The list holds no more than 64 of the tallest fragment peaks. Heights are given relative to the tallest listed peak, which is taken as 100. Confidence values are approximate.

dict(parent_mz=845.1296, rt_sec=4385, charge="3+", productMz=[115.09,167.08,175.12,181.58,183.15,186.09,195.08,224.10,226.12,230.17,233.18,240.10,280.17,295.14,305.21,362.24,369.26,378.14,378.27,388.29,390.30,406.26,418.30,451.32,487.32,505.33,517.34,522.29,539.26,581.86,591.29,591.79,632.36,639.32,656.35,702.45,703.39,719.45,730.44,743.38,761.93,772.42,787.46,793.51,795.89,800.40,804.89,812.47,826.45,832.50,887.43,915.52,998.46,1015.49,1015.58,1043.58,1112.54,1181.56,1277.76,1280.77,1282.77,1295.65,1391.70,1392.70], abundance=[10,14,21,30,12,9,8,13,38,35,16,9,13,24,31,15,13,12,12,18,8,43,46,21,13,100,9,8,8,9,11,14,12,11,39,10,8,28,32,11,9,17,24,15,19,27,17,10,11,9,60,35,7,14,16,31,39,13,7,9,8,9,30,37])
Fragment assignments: 451.32 [y1] | 793.51 [y4] | 719.45 [y7^2] | 832.50 [y9^2] | 406.26 [b1] | 632.36 [b3] | 703.39 [b4] | 1015.58 [y13-98^2] | 772.42 [b5-98] | 378.27 [a1] | 812.47 [precursor-98^3] | 305.21 [intact tag]
Suggested sequence: [TMTpro]-TPEAS[Phospho]PEPK[TMTpro]DQTLK[TMTpro] (99%)
Monoisotopic mass: 2532.3658 Da
Backbone bonds with an ion: 7 of 13
Protein's organism: Homo sapiens

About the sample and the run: Species sampled: Homo sapiens. Recorded for this sample: material: cortical organoids. Protease: trypsin. Mass spectrometer Orbitrap Fusion Lumos, fragmentation HCD.